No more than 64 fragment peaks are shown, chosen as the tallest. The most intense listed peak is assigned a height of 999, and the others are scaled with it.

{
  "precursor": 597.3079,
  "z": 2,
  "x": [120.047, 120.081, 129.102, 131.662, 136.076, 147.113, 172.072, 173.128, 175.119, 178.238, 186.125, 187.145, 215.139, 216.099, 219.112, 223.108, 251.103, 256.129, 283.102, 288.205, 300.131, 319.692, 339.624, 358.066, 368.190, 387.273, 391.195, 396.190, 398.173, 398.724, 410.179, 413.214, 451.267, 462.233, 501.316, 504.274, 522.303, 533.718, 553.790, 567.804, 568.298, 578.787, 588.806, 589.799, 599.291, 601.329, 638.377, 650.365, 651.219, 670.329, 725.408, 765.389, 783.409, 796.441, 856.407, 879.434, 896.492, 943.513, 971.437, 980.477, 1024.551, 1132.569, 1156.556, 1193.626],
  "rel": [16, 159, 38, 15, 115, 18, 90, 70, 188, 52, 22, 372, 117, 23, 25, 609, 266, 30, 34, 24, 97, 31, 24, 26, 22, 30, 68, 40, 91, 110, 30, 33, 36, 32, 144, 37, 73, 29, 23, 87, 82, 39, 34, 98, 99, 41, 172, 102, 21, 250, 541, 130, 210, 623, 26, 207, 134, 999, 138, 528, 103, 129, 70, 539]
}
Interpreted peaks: y1 at 175.119 | y3 at 387.273 | y4 at 501.316 | y5 at 638.377 | y5 2+ at 319.692 | y6 at 725.408 | y7 at 796.441 | y7 2+ at 398.724 | y8 at 943.513 | y9 2+ at 553.790 | b2 at 251.103 | b3 at 398.173 | a2 at 223.108 | int. FA at 219.112 | int. ASHN at 410.179 | F immonium at 120.081 | Y immonium at 136.076
Best match: SYFASHNLVR
Est. probability: 99%
Modifications: none | Chemical formula: C54H80N16O15 | Calculated mass: 1192.5989 Da | Bond coverage: 8 of 9

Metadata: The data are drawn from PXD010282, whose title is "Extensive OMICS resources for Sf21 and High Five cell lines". Species in the dataset: Spodoptera frugiperda and Trichoplusia ni. Recorded for this sample: strain: High Five; material: cells; extract: tryptic peptides, high pH reversed-phase prefractionated; method: MaxQuant Andromeda peak list, HCD FTMS. The digest was prepared with trypsin. Fragment m/z values are singly charged equivalents where a charge could be assigned, and as recorded otherwise.